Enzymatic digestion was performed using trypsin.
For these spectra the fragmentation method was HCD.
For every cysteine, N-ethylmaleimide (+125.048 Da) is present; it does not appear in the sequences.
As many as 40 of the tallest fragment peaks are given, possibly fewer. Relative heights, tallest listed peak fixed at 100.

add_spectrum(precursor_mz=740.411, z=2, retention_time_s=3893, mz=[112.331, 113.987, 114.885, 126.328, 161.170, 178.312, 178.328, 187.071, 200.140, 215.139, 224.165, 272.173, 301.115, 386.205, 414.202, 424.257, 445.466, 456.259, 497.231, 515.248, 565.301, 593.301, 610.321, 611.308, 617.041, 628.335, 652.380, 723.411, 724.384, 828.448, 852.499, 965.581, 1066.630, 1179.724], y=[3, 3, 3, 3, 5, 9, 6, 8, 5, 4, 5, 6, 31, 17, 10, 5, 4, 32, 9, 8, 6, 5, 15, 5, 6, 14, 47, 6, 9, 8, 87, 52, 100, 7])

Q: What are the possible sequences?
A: GENITLISPVPSPR - confident

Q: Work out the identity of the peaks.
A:
1066.630  y(10)
852.499  y(8)
965.581  y(9)
652.380  y(6)
456.259  y(4)
301.115  b(3)
386.205  a(4)
610.321  b(6)-H2O
628.335  b(6)
414.202  b(4)
497.231  b(5)-H2O
724.384  b(7)-NH3
187.071  b(2)
828.448  b(8)
515.248  b(5)
1179.724  y(11)
723.411  b(7)-H2O
272.173  y(2)
611.308  b(6)-NH3
215.139  int. IT

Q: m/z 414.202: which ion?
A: m/z 414.202 is b(4): the first 4 residues (GENI), charge 1+.

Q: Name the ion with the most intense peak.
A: m/z: 1066.630 | Ion: y(10) | Description: the last 10 residues (TLISPVPSPR), charge 1+

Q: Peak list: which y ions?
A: y2, y4, y6, y8, y9, y10 and y11.

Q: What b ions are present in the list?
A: b2, b3, b4, b5, b6 and b8.